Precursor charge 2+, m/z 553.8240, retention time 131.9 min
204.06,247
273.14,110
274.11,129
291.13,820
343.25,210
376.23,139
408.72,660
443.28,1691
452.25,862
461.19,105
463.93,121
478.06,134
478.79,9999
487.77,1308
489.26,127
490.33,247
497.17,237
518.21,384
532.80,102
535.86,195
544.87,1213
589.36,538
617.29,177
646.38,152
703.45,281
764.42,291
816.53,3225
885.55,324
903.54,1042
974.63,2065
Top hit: [+229.1629]-IFVGGLSAN
Match probability: 99%
Modified residues: a TMT 6/10/11-plex tag on the N-terminus
Matched intensity: 47%
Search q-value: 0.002
Species: Homo sapiens
Termini: one end was not made by the enzyme
Residues whose order the peaks leave open: none
Annotation: 204.06 y2, 291.13 y3, 343.25 b1, 443.28 y5-H2O, 490.33 b2, 518.21 y6, 544.87 p-H2O^2, 589.36 b3, 646.38 b4, 703.45 b5, 764.42 y8, 816.53 b6, 885.55 b7-H2O, 903.54 b7, 974.63 b8

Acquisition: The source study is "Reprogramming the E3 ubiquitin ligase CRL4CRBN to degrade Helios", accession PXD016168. Sample source (organism): Homo sapiens. Sample details: run type: fraction series; strain: Jurkat; material: cells; health: T-cell acute lymphoblastic leukemia cell line; time: 4 hours; tmt channels: vehicle (DMSO) x3, ALV1 1 µM, ALV2 1 µM; fraction: 3. The proteins had been digested by trypsin. Data were collected with CID fragmentation on Orbitrap Fusion Lumos. MS2 resolution: low (0.5 m/z tolerance).